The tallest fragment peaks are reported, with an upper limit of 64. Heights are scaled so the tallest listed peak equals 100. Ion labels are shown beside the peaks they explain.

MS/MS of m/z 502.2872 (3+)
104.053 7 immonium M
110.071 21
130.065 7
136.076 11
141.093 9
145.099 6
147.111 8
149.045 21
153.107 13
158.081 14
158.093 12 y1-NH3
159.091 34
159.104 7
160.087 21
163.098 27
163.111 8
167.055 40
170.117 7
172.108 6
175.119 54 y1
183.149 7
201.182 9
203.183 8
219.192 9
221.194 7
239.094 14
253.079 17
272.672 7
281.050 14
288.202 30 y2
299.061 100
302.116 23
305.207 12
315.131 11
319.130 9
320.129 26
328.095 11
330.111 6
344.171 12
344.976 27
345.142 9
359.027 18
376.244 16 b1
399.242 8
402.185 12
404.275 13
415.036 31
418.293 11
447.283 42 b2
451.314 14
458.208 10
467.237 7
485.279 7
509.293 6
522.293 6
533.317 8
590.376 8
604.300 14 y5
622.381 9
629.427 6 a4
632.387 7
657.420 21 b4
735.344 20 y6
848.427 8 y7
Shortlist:
1. (+304.21)-AAPLIMSNDLR (confident)
Modifications: an iTRAQ 8-plex tag on the N-terminus
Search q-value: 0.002
Cleavage: one end was not made by the enzyme
Order not fixed by the main ion series: P3-L4, S7-D9

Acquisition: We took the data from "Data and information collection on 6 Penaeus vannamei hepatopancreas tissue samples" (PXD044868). Derived from Penaeus vannamei. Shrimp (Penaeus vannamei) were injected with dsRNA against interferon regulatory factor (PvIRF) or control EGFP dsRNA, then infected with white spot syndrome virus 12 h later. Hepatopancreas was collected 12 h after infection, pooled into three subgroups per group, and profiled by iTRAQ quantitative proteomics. Experimental condition: material: hepatopancreas; treatment: white spot syndrome virus infection; time: 12 h post infection. Digestion of the proteins employed trypsin. What were the spectra measured on? Q Exactive HF.